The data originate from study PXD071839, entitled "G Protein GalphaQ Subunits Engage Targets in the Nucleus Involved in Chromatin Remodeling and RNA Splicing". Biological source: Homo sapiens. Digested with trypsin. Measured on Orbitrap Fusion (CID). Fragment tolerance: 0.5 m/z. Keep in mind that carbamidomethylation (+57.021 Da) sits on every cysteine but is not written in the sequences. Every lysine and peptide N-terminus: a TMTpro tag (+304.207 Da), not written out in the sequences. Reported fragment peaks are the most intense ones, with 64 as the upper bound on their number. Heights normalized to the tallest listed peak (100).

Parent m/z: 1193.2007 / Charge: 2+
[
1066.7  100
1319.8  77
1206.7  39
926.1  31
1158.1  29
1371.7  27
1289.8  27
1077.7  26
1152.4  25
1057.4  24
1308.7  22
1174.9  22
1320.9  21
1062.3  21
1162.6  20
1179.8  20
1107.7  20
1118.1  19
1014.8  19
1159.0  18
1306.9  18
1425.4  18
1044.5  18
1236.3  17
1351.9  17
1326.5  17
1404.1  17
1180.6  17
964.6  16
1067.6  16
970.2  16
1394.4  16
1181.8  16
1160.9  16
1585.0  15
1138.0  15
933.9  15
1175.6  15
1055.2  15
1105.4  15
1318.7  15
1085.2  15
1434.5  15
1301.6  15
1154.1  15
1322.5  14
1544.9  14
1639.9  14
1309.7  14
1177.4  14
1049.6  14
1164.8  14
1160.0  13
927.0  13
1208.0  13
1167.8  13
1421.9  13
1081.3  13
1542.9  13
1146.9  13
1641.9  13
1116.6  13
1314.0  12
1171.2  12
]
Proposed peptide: VGLGLGYLELPQINYK
Certainty: 90%
Mods: only the fixed ones | Chemical formula: C100[13C]14H183N21[15N]4O29 | Mass error: -4.0 ppm | Matched intensity: 32% | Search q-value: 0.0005 | Organism: Homo sapiens | Neutral mass: 2384.387 Da | Stretches of unproven order: V1-L5, P11-Q12, I13-K16
Identified fragments:
[
1066.7  100 y6
1319.8  77 b10
1206.7  39 b9
926.1  31 none
1158.1  29 none
1371.7  27 none
1289.8  27 none
1077.7  26 b8
1152.4  25 none
1057.4  24 none
1308.7  22 none
1174.9  22 none
1320.9  21 b10 isotope
1062.3  21 none
1162.6  20 none
1179.8  20 y7
1107.7  20 none
1118.1  19 none
1014.8  19 none
1159.0  18 none
1306.9  18 none
1425.4  18 none
1044.5  18 none
1236.3  17 none
1351.9  17 none
1326.5  17 none
1404.1  17 none
1180.6  17 y7 isotope
964.6  16 b7
1067.6  16 y6 isotope
970.2  16 none
1394.4  16 none
1181.8  16 none
1160.9  16 none
1585.0  15 y10
1138.0  15 none
933.9  15 none
1175.6  15 none
1055.2  15 none
1105.4  15 none
1318.7  15 none
1085.2  15 none
1434.5  15 none
1301.6  15 none
1154.1  15 none
1322.5  14 none
1544.9  14 b12
1639.9  14 none
1309.7  14 none
1177.4  14 none
1049.6  14 y6-NH3
1164.8  14 none
1160.0  13 none
927.0  13 none
1208.0  13 none
1167.8  13 none
1421.9  13 y9
1081.3  13 none
1542.9  13 none
1146.9  13 none
1641.9  13 y11
1116.6  13 none
1314.0  12 none
1171.2  12 none
]